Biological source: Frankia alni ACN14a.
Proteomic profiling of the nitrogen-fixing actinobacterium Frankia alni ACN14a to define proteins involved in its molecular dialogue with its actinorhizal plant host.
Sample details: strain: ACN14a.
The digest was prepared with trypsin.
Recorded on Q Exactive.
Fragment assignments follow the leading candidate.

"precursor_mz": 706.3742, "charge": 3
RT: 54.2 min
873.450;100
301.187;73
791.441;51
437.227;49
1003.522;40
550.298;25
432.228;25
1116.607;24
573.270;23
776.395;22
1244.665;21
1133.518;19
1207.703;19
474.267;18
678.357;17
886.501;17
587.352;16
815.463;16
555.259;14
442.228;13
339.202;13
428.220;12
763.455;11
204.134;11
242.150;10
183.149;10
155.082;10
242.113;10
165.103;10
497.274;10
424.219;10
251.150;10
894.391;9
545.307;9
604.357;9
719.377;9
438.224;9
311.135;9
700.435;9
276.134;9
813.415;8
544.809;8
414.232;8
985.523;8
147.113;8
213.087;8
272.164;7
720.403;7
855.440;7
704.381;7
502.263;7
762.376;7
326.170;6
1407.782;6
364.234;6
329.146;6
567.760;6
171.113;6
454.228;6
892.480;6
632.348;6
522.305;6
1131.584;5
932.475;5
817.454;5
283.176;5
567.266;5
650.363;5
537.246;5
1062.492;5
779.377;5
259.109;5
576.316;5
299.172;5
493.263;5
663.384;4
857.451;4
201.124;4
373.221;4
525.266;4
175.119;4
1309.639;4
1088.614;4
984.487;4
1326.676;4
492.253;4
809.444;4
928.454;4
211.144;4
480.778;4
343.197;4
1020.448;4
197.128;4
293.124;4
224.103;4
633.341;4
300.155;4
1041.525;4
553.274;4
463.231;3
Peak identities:
| m/z | ion |
|---|---|
| 147.113 | y1 +K |
| 204.134 | y2 +G |
| 301.187 | y3 +P |
| 432.228 | y4 +M |
| 545.307 | y5 +I |
| 632.348 | y6 +S |
| 719.377 | y7 +S |
| 776.395 | y8 +G |
| 873.450 | y9 +P |
| 437.227 | y9^2 |
| 1326.676 | y13 |
| 242.150 | b3 +AGL |
| 299.172 | b4 +G |
| 428.220 | b5 +E |
| 678.357 | b7 +IH |
| 791.441 | b8 +L |
| 1003.522 | b10 +PD |
| 502.263 | b10^2 |
| 1116.607 | b11 +L |
| 1244.665 | b12 +Q |
| 283.176 | y3-H2O |
| 855.440 | y9-H2O |
| 984.487 | y10-NH3 |
| 492.253 | y10-H2O^2 |
| 1309.639 | y13-NH3 |
| 493.263 | b10-H2O^2 |
| 650.363 | a7 |
| 1088.614 | a11 |
| 155.082 | int(PG) |
| 171.113 | int(GL) |
| 183.149 | int(LP-CO) |
| 201.124 | int(SI) |
| 211.144 | int(LP) |
| 213.087 | int(PD) |
| 224.103 | int(PGS-H2O) |
| 242.113 | int(PGS) |
| 251.150 | int(IH) |
| 300.155 | int(LGE) |
| 326.170 | int(LPD) |
| 329.146 | int(PGSS) |
| 339.202 | int(LQP) |
| 364.234 | int(IHL) |
| 442.228 | int(PGSSI) |
| 454.228 | int(PDLQ) |
| 463.231 | int(HLPD) |
| 573.270 | int(PGSSIM) |
Potential peptides:
1. AGLGEIHLPDLQPGSSIMPGK - 99%
Formula: C93H153N25O29S
Monoisotopic mass: 2116.0987 Da
Matched intensity: 62%
Bond coverage: 16 of 20
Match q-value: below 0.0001
Source protein: Fumarate hydratase class II (fumC, Q0RCP9)
Location: 317-337
Protein's organism: Frankia alni
Observed mass: 2116.101 Da